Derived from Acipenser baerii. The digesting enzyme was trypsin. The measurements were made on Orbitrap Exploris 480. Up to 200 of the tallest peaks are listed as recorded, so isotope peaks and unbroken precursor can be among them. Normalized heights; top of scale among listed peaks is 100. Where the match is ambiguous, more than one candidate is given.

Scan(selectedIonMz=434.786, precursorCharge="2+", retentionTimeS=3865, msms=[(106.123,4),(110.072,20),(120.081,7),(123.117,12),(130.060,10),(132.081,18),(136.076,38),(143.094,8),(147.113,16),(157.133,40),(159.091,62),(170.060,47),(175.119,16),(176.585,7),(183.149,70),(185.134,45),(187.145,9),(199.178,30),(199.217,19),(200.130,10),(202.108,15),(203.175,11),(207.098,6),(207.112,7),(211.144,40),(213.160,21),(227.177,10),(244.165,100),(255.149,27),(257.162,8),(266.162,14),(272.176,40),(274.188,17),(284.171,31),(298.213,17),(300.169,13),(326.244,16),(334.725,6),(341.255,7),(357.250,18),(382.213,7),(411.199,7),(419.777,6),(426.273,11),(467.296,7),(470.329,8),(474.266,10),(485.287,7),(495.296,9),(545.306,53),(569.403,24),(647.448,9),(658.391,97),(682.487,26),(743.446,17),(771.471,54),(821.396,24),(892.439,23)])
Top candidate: WLVILPK, high
PTMs: none
Calculated monoisotopic mass: 867.5582 Da
Share of listed intensity explained: 25%
From protein: Thyroxine-binding globulin (EOD39_12622, A0A662YPY2)
Residues whose order the peaks leave open: V3-I4
Ions assigned: y1 at 147.113 | immonium W at 159.091 | y2 at 244.165 | a2 at 272.176 | b2 at 300.169 | internal LVI at 326.244 | y3 at 357.250 | parent-17^2 at 426.273 | y5 at 569.403 | y6 at 682.487